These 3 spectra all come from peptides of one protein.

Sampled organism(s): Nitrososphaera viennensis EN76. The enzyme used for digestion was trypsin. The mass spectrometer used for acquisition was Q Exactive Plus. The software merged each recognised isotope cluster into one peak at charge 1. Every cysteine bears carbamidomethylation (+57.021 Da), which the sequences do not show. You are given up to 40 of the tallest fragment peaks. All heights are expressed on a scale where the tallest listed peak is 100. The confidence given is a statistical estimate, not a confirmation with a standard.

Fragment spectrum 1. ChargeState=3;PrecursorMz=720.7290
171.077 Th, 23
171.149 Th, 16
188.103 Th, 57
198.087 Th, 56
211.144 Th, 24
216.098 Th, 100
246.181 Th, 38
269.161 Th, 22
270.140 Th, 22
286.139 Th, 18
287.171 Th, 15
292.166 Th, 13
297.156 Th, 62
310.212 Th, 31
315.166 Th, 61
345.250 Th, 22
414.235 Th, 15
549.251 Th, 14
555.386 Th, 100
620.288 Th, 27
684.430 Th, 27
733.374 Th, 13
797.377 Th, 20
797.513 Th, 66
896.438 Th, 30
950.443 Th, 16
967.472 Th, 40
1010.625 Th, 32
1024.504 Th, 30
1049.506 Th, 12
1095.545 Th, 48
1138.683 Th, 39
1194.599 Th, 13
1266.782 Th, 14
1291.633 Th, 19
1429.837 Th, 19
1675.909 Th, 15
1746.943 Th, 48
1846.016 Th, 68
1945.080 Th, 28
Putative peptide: NTVVADMYKQNVLEPLVVK
Assignment confidence: 0.99
What each peak is: 216.098: b2+ | 555.386: y5+ | 1846.016: y16+ | 797.513: y7+ | 297.156: b3-H2O+ | 315.166: b3+ | 188.103: a2+ | 198.087: b2-H2O+ | 1746.943: y15+ | 1138.683: y10+ | 246.181: y2+ | 1010.625: y9+ | 310.212: int(PLV) | 1945.080: y17+ | 684.430: y6+ | 211.144: int(PL) | 345.250: y3+ | 1429.837: y12+ | 286.139: int(VAD) | 287.171: a3+ | 414.235: b4+ | 1675.909: y14+ | 1266.782: y11+ | 292.166: int(YK)

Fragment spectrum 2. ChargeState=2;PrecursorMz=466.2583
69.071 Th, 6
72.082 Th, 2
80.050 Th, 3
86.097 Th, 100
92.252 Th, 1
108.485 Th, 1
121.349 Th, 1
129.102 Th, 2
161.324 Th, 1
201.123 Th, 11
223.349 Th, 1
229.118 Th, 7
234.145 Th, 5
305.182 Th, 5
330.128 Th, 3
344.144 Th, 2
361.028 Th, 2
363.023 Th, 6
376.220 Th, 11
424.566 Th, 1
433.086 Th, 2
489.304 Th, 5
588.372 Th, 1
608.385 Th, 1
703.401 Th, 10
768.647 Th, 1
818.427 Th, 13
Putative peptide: IDDVIAASK
Assignment confidence: 0.99
What each peak is: 86.097: L/I immonium | 818.427: y8+ | 201.123: a2+ | 376.220: y4+ | 703.401: y7+ | 229.118: b2+ | 305.182: y3+ | 489.304: y5+ | 234.145: y2+ | 330.128: int(DDV) | 344.144: b3+ | 129.102: y1-H2O+ | 72.082: V immonium | 588.372: y6+

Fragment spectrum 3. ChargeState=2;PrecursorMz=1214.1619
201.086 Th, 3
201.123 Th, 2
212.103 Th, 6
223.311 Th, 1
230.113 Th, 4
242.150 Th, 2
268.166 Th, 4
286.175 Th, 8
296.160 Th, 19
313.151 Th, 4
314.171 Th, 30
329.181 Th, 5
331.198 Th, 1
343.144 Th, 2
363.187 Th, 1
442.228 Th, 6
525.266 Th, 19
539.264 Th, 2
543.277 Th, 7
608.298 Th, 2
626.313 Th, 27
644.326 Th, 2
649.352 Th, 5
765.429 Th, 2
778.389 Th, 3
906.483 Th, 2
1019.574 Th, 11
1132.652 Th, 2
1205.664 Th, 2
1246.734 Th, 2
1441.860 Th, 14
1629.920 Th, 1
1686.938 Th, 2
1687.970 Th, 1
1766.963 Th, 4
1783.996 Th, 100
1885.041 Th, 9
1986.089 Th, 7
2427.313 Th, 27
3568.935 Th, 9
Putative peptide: (+42.01)-ASIQTTPGGMPVLILKEGTKESK
Assignment confidence: 0.99
What each peak is: 1783.996: y17+ | 314.171: b3+ | 2427.313: parent+ | 626.313: b6-H2O+ | 525.266: b5-H2O+ | 296.160: b3-H2O+ | 1441.860: y13+ | 1019.574: y9+ | 1885.041: y18+ | 286.175: a3+ | 543.277: b5+ | 1986.089: y19+ | 442.228: b4+ | 212.103: int(PGG) | 649.352: y6+ | 329.181: int(SIQ) | 313.151: int(TPGG) | 1766.963: y17-NH3+ | 230.113: int(QT) | 201.086: b2+ | 778.389: y7+ | 242.150: int(IQ) | 1132.652: y10+ | 644.326: b6+ | 1686.938: y16+ | 906.483: y8+ | 201.123: int(SI) | 539.264: int(PGGMPV) | 343.144: int(PGGM) | 1629.920: y15+ | 363.187: y3+

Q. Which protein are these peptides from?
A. Archaeal thermosome (ths5, A0A060HJE7).

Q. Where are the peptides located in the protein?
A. ASIQTTPGGMPVLILKEGTKESK (2-24), NTVVADMYKQNVLEPLVVK (488-506), IDDVIAASK (523-531).

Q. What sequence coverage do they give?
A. They account for 51 of the protein's 557 residues (9%).